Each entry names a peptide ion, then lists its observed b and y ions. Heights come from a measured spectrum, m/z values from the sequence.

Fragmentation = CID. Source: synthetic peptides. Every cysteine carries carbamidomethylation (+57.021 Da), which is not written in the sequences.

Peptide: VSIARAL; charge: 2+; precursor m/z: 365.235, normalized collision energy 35
132.102 50 y1+
187.108 420 b2+
203.139 10 y2+
272.184 220 y5++
300.192 40 b3+
315.700 30 y6++
359.240 120 y3+
371.229 20 b4+
430.277 450 y4+
527.330 20 b5+
543.361 999 y5+
598.367 50 b6+
630.393 270 y6+

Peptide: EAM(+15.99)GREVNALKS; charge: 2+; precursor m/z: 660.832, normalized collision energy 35
234.145 77 y2+
347.229 31 y3+
418.266 15 y4+
452.203 31 b8++
487.722 138 b9++
532.309 46 y5+
544.264 46 b10++
561.245 31 b5+
596.311 108 y11++
608.311 77 b11++
631.377 31 y6+
690.288 15 b6+
789.356 77 b7+
903.399 77 b8+
973.543 31 y9+
974.436 246 b9+
1087.520 999 b10+

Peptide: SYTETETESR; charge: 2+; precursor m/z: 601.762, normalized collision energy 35
251.103 210 b2+
262.151 120 y2+
352.150 120 b3+
391.194 110 y3+
476.715 330 y8++
481.193 100 b4+
492.241 280 y4+
558.246 30 y9++
582.241 80 b5+
621.284 250 y5+
711.283 100 b6+
722.332 450 y6+
812.331 40 b7+
851.374 320 y7+
941.373 90 b8+
952.422 999 y8+
1028.406 30 b9+

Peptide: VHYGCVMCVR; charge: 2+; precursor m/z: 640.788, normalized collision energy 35
237.135 300 b2+
274.187 10 y2+
400.198 230 b3+
434.218 50 y3+
457.219 20 b4+
522.725 10 y8++
553.733 10 b9++
565.258 100 y4+
591.254 380 y9++
617.250 40 b5+
664.327 50 y5+
716.318 60 b6+
824.358 60 y6+
847.359 40 b7+
881.379 400 y7+
1007.390 10 b8+
1044.442 999 y8+
1106.458 50 b9+

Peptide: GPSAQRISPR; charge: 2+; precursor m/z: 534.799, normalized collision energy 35
175.119 263 y1+
242.114 158 b3+
272.172 315 y2+
313.151 105 b4+
314.698 105 y5++
359.204 526 y3+
378.727 53 y6++
399.217 53 b8++
414.246 210 y7++
441.209 210 b5+
447.743 105 b9++
457.762 368 y8++
472.288 736 y4+
506.288 263 y9++
597.310 473 b6+
628.389 105 y5+
710.394 421 b7+
797.426 999 b8+
894.479 210 b9+

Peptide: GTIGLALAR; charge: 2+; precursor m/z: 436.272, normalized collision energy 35
159.076 53 b2+
175.119 96 y1+
246.156 383 y2+
272.160 64 b3+
329.182 181 b4+
357.237 850 y7++
359.240 500 y3+
407.761 32 y8++
430.277 882 y4+
442.266 53 b5+
513.303 244 b6+
543.361 319 y5+
600.383 999 y6+
626.387 244 b7+
697.424 74 b8+
713.467 244 y7+

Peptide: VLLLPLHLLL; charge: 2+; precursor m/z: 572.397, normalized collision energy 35
213.160 220 b2+
245.186 20 y2+
326.244 330 b3+
358.270 30 y3+
439.328 350 b4+
450.307 210 b8++
466.321 160 y8++
495.329 30 y4+
506.850 999 b9++
522.863 50 y9++
536.381 20 b5+
608.413 10 y5+
705.466 889 y6+
786.524 60 b7+
818.550 350 y7+
899.608 180 b8+
931.634 589 y8+
1012.692 280 b9+

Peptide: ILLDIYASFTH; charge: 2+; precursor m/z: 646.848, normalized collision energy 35
227.175 177 b2+
257.124 32 y2+
340.259 97 b3+
404.193 177 y3+
419.708 48 y7++
455.286 370 b4+
491.225 387 y4+
533.764 419 y9++
562.262 370 y5+
568.370 500 b5+
590.306 758 y10++
725.325 999 y6+
731.434 210 b6+
802.471 274 b7+
838.409 258 y7+
889.503 129 b8+
953.436 403 y8+
1036.571 32 b9+
1066.520 822 y9+
1137.619 32 b10+
1179.604 48 y10+